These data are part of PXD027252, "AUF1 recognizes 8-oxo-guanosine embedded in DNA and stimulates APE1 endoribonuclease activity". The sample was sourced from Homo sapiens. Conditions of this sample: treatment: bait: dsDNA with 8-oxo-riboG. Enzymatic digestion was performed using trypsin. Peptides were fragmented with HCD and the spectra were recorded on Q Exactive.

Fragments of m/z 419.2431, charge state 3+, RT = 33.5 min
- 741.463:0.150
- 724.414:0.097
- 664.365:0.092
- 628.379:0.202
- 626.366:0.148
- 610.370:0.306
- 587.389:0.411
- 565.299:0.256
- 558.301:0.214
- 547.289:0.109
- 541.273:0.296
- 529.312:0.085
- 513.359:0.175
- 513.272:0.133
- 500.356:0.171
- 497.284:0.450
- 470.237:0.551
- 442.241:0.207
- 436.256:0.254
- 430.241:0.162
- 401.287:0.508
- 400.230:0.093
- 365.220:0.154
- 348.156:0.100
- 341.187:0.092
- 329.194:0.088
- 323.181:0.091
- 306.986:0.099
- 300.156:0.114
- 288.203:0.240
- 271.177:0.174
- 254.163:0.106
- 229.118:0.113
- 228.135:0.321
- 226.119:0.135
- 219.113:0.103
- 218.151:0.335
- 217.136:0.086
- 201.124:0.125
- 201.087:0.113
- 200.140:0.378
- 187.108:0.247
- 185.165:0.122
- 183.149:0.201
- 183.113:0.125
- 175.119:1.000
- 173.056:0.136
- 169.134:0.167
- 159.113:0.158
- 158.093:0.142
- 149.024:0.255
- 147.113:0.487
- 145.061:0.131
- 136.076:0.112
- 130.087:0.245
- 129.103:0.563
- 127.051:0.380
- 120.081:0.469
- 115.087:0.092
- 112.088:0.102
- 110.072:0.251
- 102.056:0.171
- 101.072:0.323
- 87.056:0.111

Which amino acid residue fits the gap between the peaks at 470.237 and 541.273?
Peak-to-peak difference 71.036; matches alanine (A), residue mass 71.037.

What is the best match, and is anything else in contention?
{"RPSEAQSVILR": "very strong"}

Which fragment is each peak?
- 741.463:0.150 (none)
- 724.414:0.097 (none)
- 664.365:0.092 (none)
- 628.379:0.202 (none)
- 626.366:0.148 (none)
- 610.370:0.306 (none)
- 587.389:0.411 (y5)
- 565.299:0.256 (none)
- 558.301:0.214 (none)
- 547.289:0.109 (none)
- 541.273:0.296 (b5)
- 529.312:0.085 (none)
- 513.359:0.175 (none)
- 513.272:0.133 (none)
- 500.356:0.171 (y4)
- 497.284:0.450 (none)
- 470.237:0.551 (b4)
- 442.241:0.207 (a4)
- 436.256:0.254 (none)
- 430.241:0.162 (none)
- 401.287:0.508 (y3)
- 400.230:0.093 (none)
- 365.220:0.154 (none)
- 348.156:0.100 (none)
- 341.187:0.092 (none)
- 329.194:0.088 (none)
- 323.181:0.091 (b3-18)
- 306.986:0.099 (none)
- 300.156:0.114 (none)
- 288.203:0.240 (y2)
- 271.177:0.174 (y2-17)
- 254.163:0.106 (b2)
- 229.118:0.113 (none)
- 228.135:0.321 (none)
- 226.119:0.135 (none)
- 219.113:0.103 (none)
- 218.151:0.335 (none)
- 217.136:0.086 (none)
- 201.124:0.125 (none)
- 201.087:0.113 (none)
- 200.140:0.378 (none)
- 187.108:0.247 (none)
- 185.165:0.122 (none)
- 183.149:0.201 (none)
- 183.113:0.125 (none)
- 175.119:1.000 (y1)
- 173.056:0.136 (none)
- 169.134:0.167 (none)
- 159.113:0.158 (none)
- 158.093:0.142 (y1-17)
- 149.024:0.255 (none)
- 147.113:0.487 (none)
- 145.061:0.131 (none)
- 136.076:0.112 (none)
- 130.087:0.245 (none)
- 129.103:0.563 (none)
- 127.051:0.380 (none)
- 120.081:0.469 (none)
- 115.087:0.092 (none)
- 112.088:0.102 (Imm-R-17)
- 110.072:0.251 (none)
- 102.056:0.171 (Imm-E)
- 101.072:0.323 (Imm-Q)
- 87.056:0.111 (none)

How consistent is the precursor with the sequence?
The m/z calculates to 419.2421, so the error is +2.4 ppm.

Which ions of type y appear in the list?
y1, y2, y3, y4 and y5.

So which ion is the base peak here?
Assignment for m/z 175.119: y1, i.e. the last residue (R), charge 1+.